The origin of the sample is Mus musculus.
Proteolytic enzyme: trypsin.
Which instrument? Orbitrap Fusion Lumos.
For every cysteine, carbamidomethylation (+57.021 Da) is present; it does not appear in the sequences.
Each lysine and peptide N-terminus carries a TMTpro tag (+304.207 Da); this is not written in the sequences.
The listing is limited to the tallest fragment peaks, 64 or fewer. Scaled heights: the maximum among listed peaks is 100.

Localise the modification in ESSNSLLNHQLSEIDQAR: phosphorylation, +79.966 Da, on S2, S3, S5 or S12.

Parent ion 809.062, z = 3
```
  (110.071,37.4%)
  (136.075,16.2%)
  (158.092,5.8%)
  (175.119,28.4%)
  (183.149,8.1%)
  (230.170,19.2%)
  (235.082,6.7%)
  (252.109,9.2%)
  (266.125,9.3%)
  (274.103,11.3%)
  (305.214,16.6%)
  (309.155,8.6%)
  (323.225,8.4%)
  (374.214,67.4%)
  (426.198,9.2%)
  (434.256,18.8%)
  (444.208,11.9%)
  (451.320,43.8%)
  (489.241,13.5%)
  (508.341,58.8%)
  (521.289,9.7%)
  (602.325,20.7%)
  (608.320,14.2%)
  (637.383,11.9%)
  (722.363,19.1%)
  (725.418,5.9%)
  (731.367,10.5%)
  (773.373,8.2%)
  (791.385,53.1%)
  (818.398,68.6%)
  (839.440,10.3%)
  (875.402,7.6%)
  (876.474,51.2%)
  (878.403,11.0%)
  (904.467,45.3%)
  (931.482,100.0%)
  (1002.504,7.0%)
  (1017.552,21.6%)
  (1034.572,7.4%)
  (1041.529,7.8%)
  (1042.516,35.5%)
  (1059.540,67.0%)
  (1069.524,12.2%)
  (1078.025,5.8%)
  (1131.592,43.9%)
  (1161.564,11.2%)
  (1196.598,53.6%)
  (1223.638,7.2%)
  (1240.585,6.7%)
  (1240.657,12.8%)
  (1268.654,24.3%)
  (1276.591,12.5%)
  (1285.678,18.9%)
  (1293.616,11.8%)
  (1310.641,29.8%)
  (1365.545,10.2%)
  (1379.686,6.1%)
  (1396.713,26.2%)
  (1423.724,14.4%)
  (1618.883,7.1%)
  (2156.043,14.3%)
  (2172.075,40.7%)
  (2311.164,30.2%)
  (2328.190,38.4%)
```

With the modification at S5, the peptide reads ESSNS[Phospho]LLNHQLSEIDQAR. Placement on S5 fits b3 at 608.320 and b4 at 722.363; placement on S3 does not. Placement on S5 fits b2 at 521.289, b3 at 608.320 and b4 at 722.363; placement on S2 does not. y7 at 818.398, y8 at 931.482 and y9 at 1059.540: consistent with S5, not with S12.

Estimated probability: 99%
Explained peaks:
175.119	y1
374.214	y3
489.241	y4
602.325	y5
731.367	y6
818.398	y7
931.482	y8
1059.540	y9
1196.598	y10
1310.641	y11
1423.724	y12
434.256	b1
521.289	b2
608.320	b3
722.363	b4
158.092	y1-NH3
1041.529	y9-H2O
1042.516	y9-NH3
1293.616	y11-NH3
791.385	b5-H3PO4
904.467	b6-H3PO4
1017.552	b7-H3PO4
1131.592	b8-H3PO4
1268.654	b9-H3PO4
1396.713	b10-H3PO4
252.109	NH internal
266.125	HQ internal
110.071	imm H
305.214	whole tag